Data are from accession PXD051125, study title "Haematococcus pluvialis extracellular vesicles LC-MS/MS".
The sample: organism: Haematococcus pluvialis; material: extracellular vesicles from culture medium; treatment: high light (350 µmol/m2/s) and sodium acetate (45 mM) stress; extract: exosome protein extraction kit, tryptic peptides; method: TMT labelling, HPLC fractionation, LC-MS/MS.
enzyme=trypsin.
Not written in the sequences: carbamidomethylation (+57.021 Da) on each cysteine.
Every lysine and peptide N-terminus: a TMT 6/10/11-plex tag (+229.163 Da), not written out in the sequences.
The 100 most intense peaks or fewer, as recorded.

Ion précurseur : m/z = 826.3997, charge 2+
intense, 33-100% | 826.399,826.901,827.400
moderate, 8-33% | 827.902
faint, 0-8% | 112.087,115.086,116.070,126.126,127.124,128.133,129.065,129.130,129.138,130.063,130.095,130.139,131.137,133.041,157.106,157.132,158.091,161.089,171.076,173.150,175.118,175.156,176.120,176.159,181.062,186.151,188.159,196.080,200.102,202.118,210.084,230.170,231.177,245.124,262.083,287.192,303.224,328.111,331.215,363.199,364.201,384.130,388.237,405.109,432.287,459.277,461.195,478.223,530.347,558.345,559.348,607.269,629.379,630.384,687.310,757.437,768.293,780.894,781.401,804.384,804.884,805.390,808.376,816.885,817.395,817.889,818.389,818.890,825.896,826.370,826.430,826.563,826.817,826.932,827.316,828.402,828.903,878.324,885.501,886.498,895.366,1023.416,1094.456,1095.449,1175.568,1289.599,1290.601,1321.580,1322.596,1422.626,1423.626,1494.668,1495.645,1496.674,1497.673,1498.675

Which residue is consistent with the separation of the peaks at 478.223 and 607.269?
The spacing of 129.046 matches glutamate (E), whose residue mass is 129.043.

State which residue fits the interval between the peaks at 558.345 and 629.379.
Peak-to-peak difference 71.034; matches alanine (A), residue mass 71.037.

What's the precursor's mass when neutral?
1650.785 Da, obtained as 2 × (m/z − 1.00728).

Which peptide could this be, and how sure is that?
TGAVAQQCEDTSR
Confidence: 0.99
Alternative assignments: none in contention

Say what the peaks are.
826.40: precursor++; 129.13: reporter ion; 128.13: reporter ion; 126.13: reporter ion; 127.12: reporter ion; 130.14: reporter ion; 175.12: y1+; 131.14: reporter ion; 230.17: cleaved tag; 558.35: b4+; 363.20: y3+; 818.39: precursor-NH3++ 13C; 1094.46: y9+; 629.38: b5+; 817.89: precursor-NH3++; 757.44: b6+; 158.09: y1-NH3+; 112.09: immonium R-NH3; 817.40: precursor-H2O++; 478.22: y4+; 459.28: b3+; 1023.42: y8+; 1289.60: b10+; 331.22: b1+; 129.14: reporter ion; 530.35: a4+; 630.38: b5+ 13C; 245.12: y2-NH3+; 364.20: y3+ 13C; 818.89: precursor-NH3++ 13C2; 1290.60: b10+ 13C; 388.24: b2+; 200.10: AQ internal; 885.50: b7+; 461.20: y4-NH3+; 895.37: y7+; 405.11: CED internal; 878.32: y7-NH3+; 133.04: immonium C(cam); 559.35: b4+ 13C; 176.12: y1+ 13C; 607.27: y5+; 1321.58: y12+; 303.22: a1+; 129.07: GA internal

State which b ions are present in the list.
b1, b2, b3, b4, b5, b6, b7 and b10.

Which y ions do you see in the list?
y1, y3, y4, y5, y7, y8, y9 and y12.

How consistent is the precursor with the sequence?
+0.9 ppm, based on a calculated m/z of 826.3990.